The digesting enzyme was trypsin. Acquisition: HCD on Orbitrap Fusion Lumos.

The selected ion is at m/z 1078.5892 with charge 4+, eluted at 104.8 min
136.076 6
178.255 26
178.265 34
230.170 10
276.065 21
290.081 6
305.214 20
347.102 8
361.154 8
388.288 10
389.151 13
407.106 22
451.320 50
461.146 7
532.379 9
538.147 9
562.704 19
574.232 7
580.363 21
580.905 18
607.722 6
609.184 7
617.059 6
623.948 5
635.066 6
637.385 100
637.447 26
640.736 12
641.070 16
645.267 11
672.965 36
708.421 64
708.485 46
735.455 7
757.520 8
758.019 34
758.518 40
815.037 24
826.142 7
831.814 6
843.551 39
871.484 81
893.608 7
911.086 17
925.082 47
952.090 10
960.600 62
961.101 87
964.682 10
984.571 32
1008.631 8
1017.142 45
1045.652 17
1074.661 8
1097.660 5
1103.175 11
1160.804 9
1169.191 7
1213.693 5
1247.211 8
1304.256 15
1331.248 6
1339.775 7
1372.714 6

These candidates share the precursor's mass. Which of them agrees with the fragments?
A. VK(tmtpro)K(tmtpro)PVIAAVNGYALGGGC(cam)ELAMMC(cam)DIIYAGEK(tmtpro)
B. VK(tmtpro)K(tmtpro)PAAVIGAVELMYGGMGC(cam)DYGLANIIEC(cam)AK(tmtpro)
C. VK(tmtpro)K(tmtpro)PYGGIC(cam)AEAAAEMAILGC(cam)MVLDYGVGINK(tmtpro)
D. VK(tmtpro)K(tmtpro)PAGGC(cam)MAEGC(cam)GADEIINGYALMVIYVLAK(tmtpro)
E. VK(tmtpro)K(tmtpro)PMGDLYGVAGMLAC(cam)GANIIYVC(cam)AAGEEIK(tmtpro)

VK(tmtpro)K(tmtpro)PVIAAVNGYALGGGC(cam)ELAMMC(cam)DIIYAGEK(tmtpro), labeled A. The b and y ion matches total 28 for A, 5 for B, 4 for C, 3 for D and 3 for E.

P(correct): 99%
Assigned peaks: 136.076 (Y immonium), 276.065 (C(cam)D internal), 290.081 (C(cam)E internal), 305.214 (intact tag), 347.102 (GC(cam)E internal), 389.151 (C(cam)DI internal), 407.106 (MC(cam)D internal), 451.320 (y1), 532.379 (b2), 538.147 (MMC(cam)D internal), 562.704 (b11+++), 580.363 (y2), 580.905 (b5++), 617.059 (b12+++), 637.385 (y3), 637.447 (b6++), 640.736 (b13+++), 641.070 (b13+++ 13C), 672.965 (b7++), 708.421 (y4), 708.485 (b8++), 735.455 (b17+++), 758.019 (b9++), 758.518 (b9++ 13C), 815.037 (b10++), 831.814 (b19+++), 843.551 (b11++), 871.484 (y5), 925.082 (b12++), 952.090 (b13-NH3++), 960.600 (b13++), 961.101 (b13++ 13C), 964.682 (b3), 984.571 (y6), 1008.631 (b14-NH3++), 1017.142 (b14++), 1045.652 (b15++), 1097.660 (y7), 1160.804 (b5), 1247.211 (b19++), 1372.714 (y9)